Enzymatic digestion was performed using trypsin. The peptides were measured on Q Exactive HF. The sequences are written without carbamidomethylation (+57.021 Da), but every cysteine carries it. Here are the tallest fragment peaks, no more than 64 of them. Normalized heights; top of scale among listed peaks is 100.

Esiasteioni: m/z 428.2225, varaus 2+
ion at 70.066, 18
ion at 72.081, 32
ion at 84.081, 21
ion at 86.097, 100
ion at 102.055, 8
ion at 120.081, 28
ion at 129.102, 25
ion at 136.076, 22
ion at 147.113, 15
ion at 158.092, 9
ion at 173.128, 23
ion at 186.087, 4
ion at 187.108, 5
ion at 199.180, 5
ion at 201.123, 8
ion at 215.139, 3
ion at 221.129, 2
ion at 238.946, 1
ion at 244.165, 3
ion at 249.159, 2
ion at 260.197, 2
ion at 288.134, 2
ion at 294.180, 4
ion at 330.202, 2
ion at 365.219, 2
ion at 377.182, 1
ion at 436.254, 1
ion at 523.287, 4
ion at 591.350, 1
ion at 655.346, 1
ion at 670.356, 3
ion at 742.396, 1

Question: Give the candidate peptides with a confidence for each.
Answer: {"NAFSAAFK": "near certain, 99%"}

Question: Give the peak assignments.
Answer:
mz,ion
120.08,imm F
129.10,y1-H2O+
84.08,imm K-NH3
147.11,y1+
158.09,a2+
294.18,y2+
523.29,y5+
186.09,b2+
670.36,y6+
365.22,y3+
436.25,y4+

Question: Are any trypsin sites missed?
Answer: No missed cleavages.